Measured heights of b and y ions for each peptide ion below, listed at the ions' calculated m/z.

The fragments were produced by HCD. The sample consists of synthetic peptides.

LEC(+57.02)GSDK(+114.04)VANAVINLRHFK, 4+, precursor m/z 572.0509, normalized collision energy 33
[147.113,19] <y1>,
[243.134,46] <b2>,
[294.181,14] <y2>,
[403.165,10] <b3>,
[407.738,3] <y6(2+)>,
[428.251,3] <y11(3+)>,
[431.240,6] <y3>,
[464.280,15] <y7(2+)>,
[502.229,6] <b8(2+)>,
[513.814,19] <y8(2+)>,
[541.986,3] <y13(3+)>,
[547.218,3] <b5>,
[549.333,23] <y9(2+)>,
[580.329,3] <y14(3+)>,
[587.341,8] <y4>,
[606.354,47] <y10(2+)>,
[609.339,3] <y15(3+)>,
[628.346,8] <y16(3+)>,
[641.873,100] <y11(2+)>,
[662.245,15] <b6>,
[681.690,32] <y17(3+)>,
[691.407,40] <y12(2+)>,
[700.425,6] <y5>,
[812.476,7] <y13(2+)>,
[814.468,34] <y6>,
[869.989,8] <y14(2+)>,
[904.383,9] <b7>,
[913.505,7] <y15(2+)>,
[927.552,45] <y7>,
[942.016,11] <y16(2+)>,
[1026.621,14] <y8>,
[1097.658,6] <y9>,
[1211.701,3] <y10>

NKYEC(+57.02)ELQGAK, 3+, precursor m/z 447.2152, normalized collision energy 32
[136.074,61] <imm. Y>,
[147.113,64] <y1>,
[218.150,20] <y2>,
[243.145,28] <b2>,
[258.661,7] <y5(2+)>,
[268.129,6] <b4(2+)>,
[275.171,100] <y3>,
[403.230,67] <y4>,
[406.208,19] <b3>,
[516.314,94] <y5>,
[535.251,29] <b4>,
[645.357,39] <y6>,
[695.282,19] <b5>,
[805.387,17] <y7>,
[824.324,23] <b6>,
[934.430,8] <y8>,
[937.408,3] <b7>,
[1097.493,4] <y9>

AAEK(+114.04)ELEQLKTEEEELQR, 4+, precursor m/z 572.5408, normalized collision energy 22
[143.081,52] <b2>,
[175.119,17] <y1>,
[208.634,21] <y3(2+)>,
[272.124,6] <b3>,
[303.178,55] <y2>,
[322.156,7] <b5(2+)>,
[337.677,5] <y5(2+)>,
[378.698,17] <b6(2+)>,
[416.262,100] <y3>,
[443.219,31] <b7(2+)>,
[507.249,15] <b8(2+)>,
[514.262,13] <b4>,
[538.605,11] <b13(3+)>,
[545.304,93] <y4>,
[563.791,31] <b9(2+)>,
[581.291,25] <y9(2+)>,
[581.620,17] <b14(3+)>,
[624.634,6] <b15(3+)>,
[637.833,58] <y10(2+)>,
[643.305,32] <b5>,
[672.680,30] <y15(3+)>,
[674.347,38] <y5>,
[678.362,11] <b11(2+)>,
[701.862,99] <y11(2+)>,
[715.694,97] <y16(3+)>,
[739.373,34] <y17(3+)>,
[742.883,24] <b12(2+)>,
[756.389,30] <b6>,
[766.384,75] <y12(2+)>,
[803.389,9] <y6>,
[807.404,57] <b13(2+)>,
[822.926,14] <y13(2+)>,
[871.926,69] <b14(2+)>,
[885.431,15] <b7>,
[936.447,36] <b15(2+)>,
[992.989,7] <b16(2+)>,
[1013.490,10] <b8>,
[1033.480,10] <y8>,
[1126.574,13] <b9>

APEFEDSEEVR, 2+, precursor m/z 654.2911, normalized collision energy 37
[169.097,50] <b2>,
[175.119,34] <y1>,
[274.187,55] <y2>,
[298.140,26] <b3>,
[403.230,17] <y3>,
[445.208,4] <b4>,
[532.273,8] <y4>,
[574.251,1] <b5>,
[618.773,11] <y10(2+)>,
[619.305,83] <y5>,
[689.278,1] <b6>,
[734.332,54] <y6>,
[863.374,57] <y7>,
[1010.443,100] <y8>,
[1139.485,61] <y9>,
[1236.538,4] <y10>

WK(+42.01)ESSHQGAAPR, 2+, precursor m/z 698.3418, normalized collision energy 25
[175.119,3] <y1>,
[272.172,22] <y2>,
[343.209,24] <y3>,
[357.192,46] <b2>,
[471.267,26] <y5>,
[486.235,29] <b3>,
[520.249,14] <y10(2+)>,
[599.326,27] <y6>,
[605.302,35] <y11(2+)>,
[736.385,25] <y7>,
[797.358,11] <b6>,
[823.417,6] <y8>,
[910.449,36] <y9>,
[925.416,17] <b7>,
[1039.492,100] <y10>,
[1053.475,19] <b9>,
[1124.512,26] <b10>

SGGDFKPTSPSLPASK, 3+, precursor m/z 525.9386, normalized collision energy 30
[145.061,41] <b2>,
[147.113,6] <y1>,
[201.621,7] <y4(2+)>,
[202.082,11] <b3>,
[234.145,17] <y2>,
[305.182,6] <y3>,
[317.109,15] <b4>,
[350.205,100] <y7(2+)>,
[393.721,4] <y8(2+)>,
[402.235,96] <y4>,
[464.178,14] <b5>,
[492.772,11] <y10(2+)>,
[515.319,16] <y5>,
[556.819,11] <y11(2+)>,
[592.273,7] <b6>,
[602.351,42] <y6>,
[630.353,11] <y12(2+)>,
[687.867,5] <y13(2+)>,
[689.325,2] <b7>,
[699.404,75] <y7>,
[715.352,4] <b15(2+)>,
[716.378,39] <y14(2+)>,
[744.888,36] <y15(2+)>,
[786.436,11] <y8>,
[790.373,15] <b8>,
[877.405,30] <b9>,
[887.483,6] <y9>,
[984.536,63] <y10>,
[1061.490,5] <b11>